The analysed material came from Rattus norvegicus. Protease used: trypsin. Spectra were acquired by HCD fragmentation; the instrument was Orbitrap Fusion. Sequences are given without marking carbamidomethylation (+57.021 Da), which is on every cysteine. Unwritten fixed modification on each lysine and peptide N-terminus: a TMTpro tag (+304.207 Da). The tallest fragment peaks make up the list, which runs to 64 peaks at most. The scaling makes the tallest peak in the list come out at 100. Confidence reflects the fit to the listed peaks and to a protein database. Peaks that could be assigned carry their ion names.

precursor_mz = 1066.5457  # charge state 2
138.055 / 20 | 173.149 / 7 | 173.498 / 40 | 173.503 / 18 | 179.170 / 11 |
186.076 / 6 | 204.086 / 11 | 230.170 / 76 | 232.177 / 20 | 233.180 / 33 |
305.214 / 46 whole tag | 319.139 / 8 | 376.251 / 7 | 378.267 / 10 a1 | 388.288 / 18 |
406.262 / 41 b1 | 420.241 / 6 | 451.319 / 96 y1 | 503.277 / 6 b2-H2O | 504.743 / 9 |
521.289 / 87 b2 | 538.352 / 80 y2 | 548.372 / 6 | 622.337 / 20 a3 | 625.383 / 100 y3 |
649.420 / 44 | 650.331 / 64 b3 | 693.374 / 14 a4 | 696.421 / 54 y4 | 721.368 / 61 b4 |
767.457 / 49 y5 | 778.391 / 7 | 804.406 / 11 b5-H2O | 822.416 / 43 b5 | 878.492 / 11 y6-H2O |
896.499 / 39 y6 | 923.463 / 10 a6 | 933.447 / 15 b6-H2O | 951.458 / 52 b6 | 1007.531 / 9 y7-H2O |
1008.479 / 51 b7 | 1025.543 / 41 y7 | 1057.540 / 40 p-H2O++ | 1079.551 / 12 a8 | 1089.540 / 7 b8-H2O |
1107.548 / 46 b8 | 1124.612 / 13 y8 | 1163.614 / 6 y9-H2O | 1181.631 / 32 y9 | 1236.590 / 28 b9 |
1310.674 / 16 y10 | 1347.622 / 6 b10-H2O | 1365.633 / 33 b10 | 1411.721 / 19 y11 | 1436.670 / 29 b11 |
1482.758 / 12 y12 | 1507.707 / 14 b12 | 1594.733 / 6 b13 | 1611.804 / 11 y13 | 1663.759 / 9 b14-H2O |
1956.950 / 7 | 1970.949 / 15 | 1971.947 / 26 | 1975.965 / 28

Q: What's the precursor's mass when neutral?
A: Result 2131.077 Da; calc: (m/z − 1.00728) × 2.

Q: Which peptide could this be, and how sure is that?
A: TDEATEGVEEAASSK
Estimated probability: 99%
Also possible: none found

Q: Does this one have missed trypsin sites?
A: No missed cleavages.

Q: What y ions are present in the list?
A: y1, y2, y3, y4, y5, y6, y7, y8, y9, y10, y11, y12 and y13.

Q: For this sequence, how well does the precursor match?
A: Referenced to the computed m/z of 1066.5462, the error is -0.4 ppm.